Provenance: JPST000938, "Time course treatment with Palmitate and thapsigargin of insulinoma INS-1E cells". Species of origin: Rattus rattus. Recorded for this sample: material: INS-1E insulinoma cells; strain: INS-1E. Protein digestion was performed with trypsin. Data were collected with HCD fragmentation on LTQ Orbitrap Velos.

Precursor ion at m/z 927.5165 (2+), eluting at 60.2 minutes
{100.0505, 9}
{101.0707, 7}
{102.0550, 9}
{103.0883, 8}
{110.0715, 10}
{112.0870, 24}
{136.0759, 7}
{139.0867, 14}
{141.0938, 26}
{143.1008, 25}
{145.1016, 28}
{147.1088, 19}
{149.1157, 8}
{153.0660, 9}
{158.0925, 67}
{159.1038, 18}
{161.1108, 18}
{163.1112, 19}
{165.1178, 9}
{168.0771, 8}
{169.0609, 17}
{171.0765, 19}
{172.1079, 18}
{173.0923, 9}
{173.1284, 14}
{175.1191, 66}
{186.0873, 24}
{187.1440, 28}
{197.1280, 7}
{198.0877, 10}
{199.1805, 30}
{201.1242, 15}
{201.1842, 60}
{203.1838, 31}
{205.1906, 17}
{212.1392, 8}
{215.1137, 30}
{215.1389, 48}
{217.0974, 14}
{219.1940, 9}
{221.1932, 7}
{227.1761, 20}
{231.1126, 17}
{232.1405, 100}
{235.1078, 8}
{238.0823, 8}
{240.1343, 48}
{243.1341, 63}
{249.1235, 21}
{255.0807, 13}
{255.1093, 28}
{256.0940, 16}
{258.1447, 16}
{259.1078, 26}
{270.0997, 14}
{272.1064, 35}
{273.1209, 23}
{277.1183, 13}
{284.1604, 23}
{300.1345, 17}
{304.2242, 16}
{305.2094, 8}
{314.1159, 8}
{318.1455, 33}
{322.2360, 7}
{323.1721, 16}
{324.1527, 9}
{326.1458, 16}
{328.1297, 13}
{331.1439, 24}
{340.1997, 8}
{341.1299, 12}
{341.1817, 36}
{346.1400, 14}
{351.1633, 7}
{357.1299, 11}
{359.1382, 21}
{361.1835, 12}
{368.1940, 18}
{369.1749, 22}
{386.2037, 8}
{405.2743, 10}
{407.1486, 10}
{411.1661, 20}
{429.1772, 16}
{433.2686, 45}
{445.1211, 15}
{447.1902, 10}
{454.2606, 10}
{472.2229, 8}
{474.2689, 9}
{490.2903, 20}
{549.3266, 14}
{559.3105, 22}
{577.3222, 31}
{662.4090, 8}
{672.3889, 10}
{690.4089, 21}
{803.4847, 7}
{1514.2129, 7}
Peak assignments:
y1 +R	175.1191
y2 +G	232.1405
y3 +E	361.1835
y4 +L	474.2689
b1 +(itraq8)-Q	433.2686
b2 +G	490.2903
b3 +S	577.3222
b4 +L	690.4089
b5 +I	803.4847
y1-NH3	158.0925
y2-NH3	215.1137
b3-H2O	559.3105
b4-H2O	672.3889
a1	405.2743
a3	549.3266
a4	662.4090
internal-GSL-H2O	240.1343
internal-GSL	258.1447
Q immonium	101.0707
E immonium	102.0550
R-NH3 immonium	112.0870
cleaved tag	305.2094
Candidate sequences:
1) (itraq8)-QGSLIEFSTILEGR 99%
Elemental formula: C75[13C]7H136N21[15N]O26; Bonds covered: 9 of 13; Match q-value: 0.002